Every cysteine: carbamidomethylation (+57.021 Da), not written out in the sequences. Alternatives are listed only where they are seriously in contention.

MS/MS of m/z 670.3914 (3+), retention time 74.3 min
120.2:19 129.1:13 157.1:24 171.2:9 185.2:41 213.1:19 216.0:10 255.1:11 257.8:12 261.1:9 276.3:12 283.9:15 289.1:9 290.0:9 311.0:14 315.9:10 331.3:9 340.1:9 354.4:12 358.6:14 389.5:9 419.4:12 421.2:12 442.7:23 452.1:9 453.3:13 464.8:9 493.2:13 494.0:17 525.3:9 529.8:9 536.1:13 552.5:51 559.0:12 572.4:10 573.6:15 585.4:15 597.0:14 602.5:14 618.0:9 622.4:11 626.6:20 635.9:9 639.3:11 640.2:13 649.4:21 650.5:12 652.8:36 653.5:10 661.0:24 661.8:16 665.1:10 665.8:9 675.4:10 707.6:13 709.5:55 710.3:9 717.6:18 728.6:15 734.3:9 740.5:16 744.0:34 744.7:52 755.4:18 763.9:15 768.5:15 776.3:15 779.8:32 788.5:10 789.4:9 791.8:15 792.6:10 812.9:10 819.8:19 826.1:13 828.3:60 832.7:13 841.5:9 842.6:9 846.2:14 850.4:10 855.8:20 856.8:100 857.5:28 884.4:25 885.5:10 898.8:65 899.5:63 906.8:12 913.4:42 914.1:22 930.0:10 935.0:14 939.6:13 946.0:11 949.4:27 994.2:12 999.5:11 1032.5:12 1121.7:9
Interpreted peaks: {"y6": 602.5, "y15^2": 744.0, "y16^2 +A": 779.8, "y17^2 +P": 828.3, "y17^3": 552.5, "y18^2 +G": 856.8, "y19^2 +L": 913.4, "b2 +AL": 185.2, "y1-H2O": 129.1, "a2": 157.1, "immonium F": 120.2}
Top candidate: ALLGPAGAAGRFEVPVSIGVK [possible, 45%]
Precursor neutral mass: 2008.152 Da

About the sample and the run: Species: Methylorubrum extorquens PA1. Recorded for this sample: strain: PA1; material: bacterial cells. Proteins were cut into peptides with trypsin. MS/MS on Orbitrap Fusion, fragmentation by HCD. MS2 resolution: low (0.5 m/z tolerance).